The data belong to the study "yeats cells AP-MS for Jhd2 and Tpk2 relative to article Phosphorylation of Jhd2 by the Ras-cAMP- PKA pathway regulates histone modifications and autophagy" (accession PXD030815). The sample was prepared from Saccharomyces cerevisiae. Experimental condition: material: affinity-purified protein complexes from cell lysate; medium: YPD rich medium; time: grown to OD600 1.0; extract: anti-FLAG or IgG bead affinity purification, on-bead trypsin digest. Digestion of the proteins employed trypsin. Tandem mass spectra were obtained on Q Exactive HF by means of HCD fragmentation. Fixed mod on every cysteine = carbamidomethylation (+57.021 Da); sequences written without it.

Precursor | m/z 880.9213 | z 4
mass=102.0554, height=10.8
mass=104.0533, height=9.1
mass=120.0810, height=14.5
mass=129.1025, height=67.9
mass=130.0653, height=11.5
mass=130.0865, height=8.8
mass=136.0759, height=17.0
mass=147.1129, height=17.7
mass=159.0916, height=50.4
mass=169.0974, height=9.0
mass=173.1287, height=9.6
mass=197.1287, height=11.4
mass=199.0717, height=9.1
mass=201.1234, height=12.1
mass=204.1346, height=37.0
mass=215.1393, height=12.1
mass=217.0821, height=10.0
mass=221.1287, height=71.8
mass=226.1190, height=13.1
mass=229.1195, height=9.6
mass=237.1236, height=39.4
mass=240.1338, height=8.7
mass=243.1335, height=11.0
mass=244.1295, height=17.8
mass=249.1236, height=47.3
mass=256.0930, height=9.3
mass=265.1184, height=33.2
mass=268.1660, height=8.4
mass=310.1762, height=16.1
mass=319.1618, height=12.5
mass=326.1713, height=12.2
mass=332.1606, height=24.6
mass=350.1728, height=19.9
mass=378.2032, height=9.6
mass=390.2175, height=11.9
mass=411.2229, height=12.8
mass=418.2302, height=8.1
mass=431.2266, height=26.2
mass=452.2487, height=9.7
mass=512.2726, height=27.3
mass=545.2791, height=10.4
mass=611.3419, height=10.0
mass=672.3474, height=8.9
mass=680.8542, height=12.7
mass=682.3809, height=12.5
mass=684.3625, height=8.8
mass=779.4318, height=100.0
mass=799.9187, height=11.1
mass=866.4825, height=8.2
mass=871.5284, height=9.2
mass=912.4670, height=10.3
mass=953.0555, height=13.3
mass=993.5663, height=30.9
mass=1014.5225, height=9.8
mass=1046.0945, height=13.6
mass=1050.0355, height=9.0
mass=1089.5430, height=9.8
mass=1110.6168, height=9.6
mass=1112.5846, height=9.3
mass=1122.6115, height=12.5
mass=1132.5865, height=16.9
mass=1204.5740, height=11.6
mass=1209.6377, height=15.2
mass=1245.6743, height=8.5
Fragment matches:
* 147.1129 = y1 +K
* 204.1346 = y2 +G
* 319.1618 = y3 +D
* 418.2302 = y4 +V
* 452.2487 = y8^2
* 1089.5430 = y10 +GE
* 545.2791 = y10^2
* 1204.5740 = y11 +N(deam)
* 799.9187 = y15^2
* 1014.5225 = y18^2 +WDK
* 1050.0355 = y19^2 +A
* 129.1025 = y1-18
* 130.0865 = y1-17
* 912.4670 = y17-18^2
* 102.0554 = a1
* 104.0533 = imm(M)
* 120.0810 = imm(F)
* 159.0916 = imm(W)
Candidate: EEDKEFVNNMWAWDKPVVVN(deam)GEDKEIVDGK 0.90
Theoretical neutral mass: 3519.6504 Da; Bond coverage: 10 of 29; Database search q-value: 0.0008; Protein match: Elongation factor 1-gamma 2 (TEF4, P36008); Location: 380-409; Stretches of unproven order: E1-W11, W13-K15, P16-V19, G21-E22, D23-I26